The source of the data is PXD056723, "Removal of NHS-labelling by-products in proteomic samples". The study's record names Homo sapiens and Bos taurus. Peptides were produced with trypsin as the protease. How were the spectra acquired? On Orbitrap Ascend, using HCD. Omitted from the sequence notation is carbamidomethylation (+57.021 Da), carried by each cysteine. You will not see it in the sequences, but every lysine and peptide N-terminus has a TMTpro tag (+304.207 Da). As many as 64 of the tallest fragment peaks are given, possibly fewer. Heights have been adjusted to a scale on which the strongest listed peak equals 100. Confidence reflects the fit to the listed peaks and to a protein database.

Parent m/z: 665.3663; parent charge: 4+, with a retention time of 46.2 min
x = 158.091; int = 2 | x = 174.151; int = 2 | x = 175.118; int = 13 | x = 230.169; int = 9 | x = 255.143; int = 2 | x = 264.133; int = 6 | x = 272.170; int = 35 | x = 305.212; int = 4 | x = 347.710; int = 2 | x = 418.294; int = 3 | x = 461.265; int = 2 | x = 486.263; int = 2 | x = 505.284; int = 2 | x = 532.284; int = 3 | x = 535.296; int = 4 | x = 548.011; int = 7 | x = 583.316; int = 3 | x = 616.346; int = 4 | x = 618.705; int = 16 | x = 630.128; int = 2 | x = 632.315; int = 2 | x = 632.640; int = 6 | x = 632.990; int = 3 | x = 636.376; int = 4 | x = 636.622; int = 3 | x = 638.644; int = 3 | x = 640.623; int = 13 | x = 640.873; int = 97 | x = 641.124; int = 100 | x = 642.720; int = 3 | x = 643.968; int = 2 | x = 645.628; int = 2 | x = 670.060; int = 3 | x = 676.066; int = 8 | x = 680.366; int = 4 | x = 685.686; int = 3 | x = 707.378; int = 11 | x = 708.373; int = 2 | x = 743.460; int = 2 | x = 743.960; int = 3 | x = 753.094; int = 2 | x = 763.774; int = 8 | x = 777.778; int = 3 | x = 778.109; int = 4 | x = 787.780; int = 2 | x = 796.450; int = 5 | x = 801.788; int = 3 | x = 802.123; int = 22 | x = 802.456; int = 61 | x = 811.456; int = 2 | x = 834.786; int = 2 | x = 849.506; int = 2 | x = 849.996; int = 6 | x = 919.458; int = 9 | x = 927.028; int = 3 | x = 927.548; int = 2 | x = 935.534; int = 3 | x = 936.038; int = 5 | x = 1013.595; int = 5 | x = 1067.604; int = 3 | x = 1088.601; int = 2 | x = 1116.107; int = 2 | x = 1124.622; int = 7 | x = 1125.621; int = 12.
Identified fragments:
ion	m/z
precursor-H3PO4++++ iso1	641.124
precursor-H3PO4++++	640.873
y2	272.170
b8+++	618.705
y1	175.118
y7-H3PO4	707.378
y9-H3PO4	919.458
b10+++	676.066
b6+++	548.011
b10++	1013.595
y5-H3PO4	535.296
intact tag	305.212
b1	418.294
b8++	927.548
y2-NH3	255.143
y1-NH3	158.091
Candidate peptides: {"LKTEKEPDATPPS(+79.97)PR": "fairly high, 90%"}
Modifications: phosphorylation on S13
Matched intensity: 56%
Bond coverage: 6 of 14
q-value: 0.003
From protein: DNA excision repair protein ERCC-5 (ERCC5, P28715)
Organism: Homo sapiens
Neutral mass: 2657.436 Da